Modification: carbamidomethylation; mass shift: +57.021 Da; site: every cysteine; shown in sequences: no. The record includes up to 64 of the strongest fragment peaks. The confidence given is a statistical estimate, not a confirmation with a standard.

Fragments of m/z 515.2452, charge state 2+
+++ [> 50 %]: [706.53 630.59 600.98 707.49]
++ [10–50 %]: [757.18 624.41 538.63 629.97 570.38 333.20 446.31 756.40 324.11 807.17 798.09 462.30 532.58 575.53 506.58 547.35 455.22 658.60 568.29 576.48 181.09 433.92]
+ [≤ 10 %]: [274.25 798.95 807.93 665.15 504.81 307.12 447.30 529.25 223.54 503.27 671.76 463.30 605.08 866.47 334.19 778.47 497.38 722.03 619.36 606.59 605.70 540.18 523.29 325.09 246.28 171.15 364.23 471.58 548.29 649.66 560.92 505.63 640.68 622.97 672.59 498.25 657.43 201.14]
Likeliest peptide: YCMIPFAK, 99%
Intensity explained: 27%
Bond coverage: 4 of 7
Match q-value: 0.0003
Organism: Chlamydomonas reinhardtii
Order taken from the database: P5-K8
Explained peaks: 201.14 (y2-NH3), 307.12 (b2-NH3), 324.11 (b2), 433.92 (y7^2), 455.22 (b3), 462.30 (y4), 463.30 (y4+i), 506.58 (prec-H2O^2), 568.29 (b4), 575.53 (y5), 706.53 (y6), 707.49 (y6+i), 866.47 (y7)

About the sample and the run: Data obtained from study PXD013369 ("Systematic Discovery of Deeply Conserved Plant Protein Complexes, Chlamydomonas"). Taxonomy: Chlamydomonas reinhardtii. The sample: run type: fraction series; strain: UTEX 2337 (cell wall-less); material: whole cells; extract: nuclear extract (CelLytic PN kit); method: size exclusion fractionation (BioSep-SEC-s4000), Orbitrap Fusion; fraction: 34. Proteins were cut into peptides with trypsin. Fragment tolerance: 0.5 m/z.